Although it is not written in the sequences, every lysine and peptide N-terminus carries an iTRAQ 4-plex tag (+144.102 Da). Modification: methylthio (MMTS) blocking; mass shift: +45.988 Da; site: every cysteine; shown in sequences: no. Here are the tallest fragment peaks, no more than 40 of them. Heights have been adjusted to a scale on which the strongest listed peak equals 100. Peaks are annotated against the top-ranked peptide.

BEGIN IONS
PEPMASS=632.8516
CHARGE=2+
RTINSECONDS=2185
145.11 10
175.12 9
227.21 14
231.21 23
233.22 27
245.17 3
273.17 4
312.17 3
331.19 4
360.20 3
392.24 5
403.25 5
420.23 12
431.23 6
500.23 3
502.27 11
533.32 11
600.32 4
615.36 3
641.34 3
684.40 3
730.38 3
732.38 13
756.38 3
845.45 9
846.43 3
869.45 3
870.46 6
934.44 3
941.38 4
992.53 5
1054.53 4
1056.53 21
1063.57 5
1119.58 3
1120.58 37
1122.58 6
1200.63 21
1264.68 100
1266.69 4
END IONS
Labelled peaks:
whole tag 145.11
y1 175.12
a2 245.17
b2 273.17
a3 392.24
b3 420.23
b4 533.32
y6 732.38
y8 992.53
y9 1063.57
Rank 1: GAFLVQQAMR [99%]
Chemical formula: C53[13C]3H93N16[15N]O14S; Calculated monoisotopic mass: 1263.6880 Da; Mass error: +0.5 ppm; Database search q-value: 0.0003

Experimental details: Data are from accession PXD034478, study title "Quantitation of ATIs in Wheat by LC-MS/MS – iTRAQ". Species in the dataset: Triticum aestivum and Triticum turgidum subsp. durum. Flour extracted with 50% 1-propanol/Tris/DTT (total extractable protein), acetone precipitation, trypsin digestion, iTRAQ 4-plex labelling, high-pH RP fractionation into 12 fractions, nanoLC on PepMap C18 with Q Exactive HF DDA. Experimental condition: material: wholemeal flour (grain); extract: total extractable protein (50% 1-propanol, Tris-HCl, DTT), tryptic peptides; itraq mix: control cultivar (114, 116) and ATI-silenced line (115, 117). Protein cleavage by trypsin. Run on Q Exactive HF.